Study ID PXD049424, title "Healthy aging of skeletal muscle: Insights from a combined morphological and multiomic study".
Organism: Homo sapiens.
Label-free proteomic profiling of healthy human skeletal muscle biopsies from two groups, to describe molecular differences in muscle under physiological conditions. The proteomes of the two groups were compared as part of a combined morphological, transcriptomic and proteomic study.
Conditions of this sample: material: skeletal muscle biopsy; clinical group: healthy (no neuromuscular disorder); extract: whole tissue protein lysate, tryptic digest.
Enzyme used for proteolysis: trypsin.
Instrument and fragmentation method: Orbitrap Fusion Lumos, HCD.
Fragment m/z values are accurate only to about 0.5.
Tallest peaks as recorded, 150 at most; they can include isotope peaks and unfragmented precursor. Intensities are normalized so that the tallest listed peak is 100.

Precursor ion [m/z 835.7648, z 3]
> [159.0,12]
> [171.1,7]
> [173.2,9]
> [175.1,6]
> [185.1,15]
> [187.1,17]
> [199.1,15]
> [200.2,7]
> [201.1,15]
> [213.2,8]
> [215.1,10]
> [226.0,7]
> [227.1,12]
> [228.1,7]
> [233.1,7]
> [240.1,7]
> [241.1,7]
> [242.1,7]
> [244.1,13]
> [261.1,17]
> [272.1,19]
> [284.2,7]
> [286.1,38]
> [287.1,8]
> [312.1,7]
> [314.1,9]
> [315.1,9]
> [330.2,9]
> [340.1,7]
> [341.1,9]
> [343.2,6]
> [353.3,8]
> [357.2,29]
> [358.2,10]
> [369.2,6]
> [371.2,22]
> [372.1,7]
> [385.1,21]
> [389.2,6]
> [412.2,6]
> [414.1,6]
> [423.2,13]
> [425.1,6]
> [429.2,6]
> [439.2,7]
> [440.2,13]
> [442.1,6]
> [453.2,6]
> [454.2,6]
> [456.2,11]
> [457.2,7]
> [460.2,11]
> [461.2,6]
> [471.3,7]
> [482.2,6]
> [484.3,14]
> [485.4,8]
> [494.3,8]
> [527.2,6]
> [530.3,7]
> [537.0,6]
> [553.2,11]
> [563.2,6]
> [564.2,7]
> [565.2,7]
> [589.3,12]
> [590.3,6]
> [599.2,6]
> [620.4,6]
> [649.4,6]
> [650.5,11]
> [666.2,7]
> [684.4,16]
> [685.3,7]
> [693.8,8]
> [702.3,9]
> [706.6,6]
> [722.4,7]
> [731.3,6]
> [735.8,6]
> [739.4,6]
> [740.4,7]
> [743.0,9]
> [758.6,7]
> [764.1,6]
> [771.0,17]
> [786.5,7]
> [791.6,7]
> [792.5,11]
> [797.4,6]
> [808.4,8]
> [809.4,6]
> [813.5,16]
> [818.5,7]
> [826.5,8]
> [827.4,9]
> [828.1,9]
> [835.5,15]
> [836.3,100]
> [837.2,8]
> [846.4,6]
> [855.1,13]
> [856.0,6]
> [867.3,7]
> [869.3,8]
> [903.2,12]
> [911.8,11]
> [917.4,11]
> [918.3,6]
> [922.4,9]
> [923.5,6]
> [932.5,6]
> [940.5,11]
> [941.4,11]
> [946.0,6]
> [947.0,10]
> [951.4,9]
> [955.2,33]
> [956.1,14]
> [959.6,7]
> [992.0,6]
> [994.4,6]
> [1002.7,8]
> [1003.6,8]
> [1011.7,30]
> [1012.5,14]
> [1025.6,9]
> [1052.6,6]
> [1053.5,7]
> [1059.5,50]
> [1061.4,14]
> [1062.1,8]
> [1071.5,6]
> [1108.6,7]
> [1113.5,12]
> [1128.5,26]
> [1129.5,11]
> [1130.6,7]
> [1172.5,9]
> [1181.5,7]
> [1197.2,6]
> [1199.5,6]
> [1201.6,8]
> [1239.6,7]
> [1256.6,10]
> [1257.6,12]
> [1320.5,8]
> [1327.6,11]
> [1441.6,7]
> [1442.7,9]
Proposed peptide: unidentified